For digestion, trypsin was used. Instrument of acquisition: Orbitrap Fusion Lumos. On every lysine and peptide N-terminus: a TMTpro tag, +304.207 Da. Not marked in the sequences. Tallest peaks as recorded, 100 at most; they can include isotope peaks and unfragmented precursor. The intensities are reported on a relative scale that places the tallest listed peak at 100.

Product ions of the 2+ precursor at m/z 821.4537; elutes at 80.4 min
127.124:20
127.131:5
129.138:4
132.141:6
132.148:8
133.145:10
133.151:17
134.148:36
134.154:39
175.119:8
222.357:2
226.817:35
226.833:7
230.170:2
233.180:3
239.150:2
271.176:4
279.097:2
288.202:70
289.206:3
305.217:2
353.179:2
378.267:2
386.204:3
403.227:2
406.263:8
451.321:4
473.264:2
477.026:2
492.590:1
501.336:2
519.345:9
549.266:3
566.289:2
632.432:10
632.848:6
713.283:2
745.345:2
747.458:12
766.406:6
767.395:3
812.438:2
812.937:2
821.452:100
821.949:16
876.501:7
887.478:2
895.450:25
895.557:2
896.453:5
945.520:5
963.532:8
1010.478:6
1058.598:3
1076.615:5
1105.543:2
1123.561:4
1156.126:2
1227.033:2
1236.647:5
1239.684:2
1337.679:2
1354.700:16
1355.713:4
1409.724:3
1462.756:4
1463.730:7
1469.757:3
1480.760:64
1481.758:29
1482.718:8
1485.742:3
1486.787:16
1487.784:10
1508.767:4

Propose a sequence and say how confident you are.
TLIDESIYDLR
Assignment confidence: 99%

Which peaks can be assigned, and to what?
127.124: reporter | 127.131: reporter | 129.138: reporter | 132.141: reporter | 132.148: reporter | 133.145: reporter | 133.151: reporter | 134.148: reporter | 134.154: reporter | 175.119: y1 | 271.176: y2-NH3 | 279.097: internal YD | 288.202: y2 | 289.206: y2 13C | 305.217: tag ion | 378.267: a1 | 386.204: y3-NH3 | 403.227: y3 | 406.263: b1 | 501.336: b2-H2O | 519.345: b2 | 549.266: y4-NH3 | 566.289: y4 | 632.432: b3 | 747.458: b4 | 766.406: y6 | 812.438: precursor-H2O^2+ | 812.937: precursor-H2O^2+ 13C | 821.452: precursor^2+ | 821.949: precursor^2+ 13C | 876.501: b5 | 895.450: y7 | 896.453: y7 13C | 945.520: b6-H2O | 963.532: b6 | 1010.478: y8 | 1058.598: b7-H2O | 1076.615: b7 | 1105.543: y9-H2O | 1123.561: y9 | 1236.647: y10 | 1239.684: b8 | 1354.700: b9 | 1355.713: b9 13C

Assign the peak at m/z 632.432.
mz=632.432; ion=b3; description=the first 3 residues (TLI), charge 1+

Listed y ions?
y1, y2, y3, y4, y6, y7, y8, y9 and y10.